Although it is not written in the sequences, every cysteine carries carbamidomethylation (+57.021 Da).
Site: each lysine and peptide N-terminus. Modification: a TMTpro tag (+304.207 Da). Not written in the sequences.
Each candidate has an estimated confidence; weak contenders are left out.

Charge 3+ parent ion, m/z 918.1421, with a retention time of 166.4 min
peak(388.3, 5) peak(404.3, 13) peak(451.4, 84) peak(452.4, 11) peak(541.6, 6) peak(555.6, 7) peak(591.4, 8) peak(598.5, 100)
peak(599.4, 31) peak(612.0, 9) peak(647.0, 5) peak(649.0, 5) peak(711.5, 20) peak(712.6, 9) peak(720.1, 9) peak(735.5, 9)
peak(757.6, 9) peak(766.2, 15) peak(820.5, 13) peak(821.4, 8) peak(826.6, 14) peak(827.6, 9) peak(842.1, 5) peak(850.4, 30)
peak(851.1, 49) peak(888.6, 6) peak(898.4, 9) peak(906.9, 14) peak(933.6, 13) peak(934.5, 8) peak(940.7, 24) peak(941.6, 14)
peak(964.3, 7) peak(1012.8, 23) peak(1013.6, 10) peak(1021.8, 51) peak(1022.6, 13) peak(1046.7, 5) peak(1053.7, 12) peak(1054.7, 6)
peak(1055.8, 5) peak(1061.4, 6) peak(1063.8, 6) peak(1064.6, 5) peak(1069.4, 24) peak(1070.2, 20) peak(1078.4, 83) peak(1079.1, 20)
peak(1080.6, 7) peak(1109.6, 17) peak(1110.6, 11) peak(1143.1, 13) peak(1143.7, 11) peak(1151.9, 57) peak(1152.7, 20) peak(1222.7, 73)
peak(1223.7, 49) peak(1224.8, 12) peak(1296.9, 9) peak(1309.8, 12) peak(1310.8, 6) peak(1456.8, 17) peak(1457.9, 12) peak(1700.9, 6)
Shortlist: {"VDTDGN[Ammonia-loss]GYISFNELNDLFK": "70%"}
Fragment ions:
* 598.5 = y2
* 451.4 = y1
* 1078.4 = b17(2+)
* 1222.7 = b9
* 1151.9 = b18(2+)
* 1021.8 = b16(2+)
* 1223.7 = b9 M+1
* 599.4 = y2 M+1
* 850.4 = b13(2+)
* 940.7 = y5
* 1012.8 = b16-H2O(2+)
* 711.5 = y3
* 1109.6 = b8
* 1456.8 = b11
* 766.2 = y10(2+)
* 906.9 = b14(2+)
* 826.6 = y4
* 941.6 = y5 M+1
* 404.3 = b1
* 1457.9 = b11 M+1
* 1053.7 = y6
* 1309.8 = b10
* 1110.6 = b8 M+1
* 452.4 = y1 M+1
* 1296.9 = y8
* 712.6 = y3 M+1
* 720.1 = b11-H2O(2+)
* 612.0 = b9(2+)
* 827.6 = y4 M+1
* 735.5 = b4
* 555.6 = b8(2+)
* 964.3 = b15(2+)
* 1054.7 = y6 M+1
* 1310.8 = b10 M+1
* 649.0 = y8(2+)

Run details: Species of origin: Homo sapiens. Conditions of this sample: strain: Ramos; material: cells. Peptides were generated by digestion with trypsin. Precursors were fragmented using CID. MS2 resolution: low (0.5 m/z tolerance).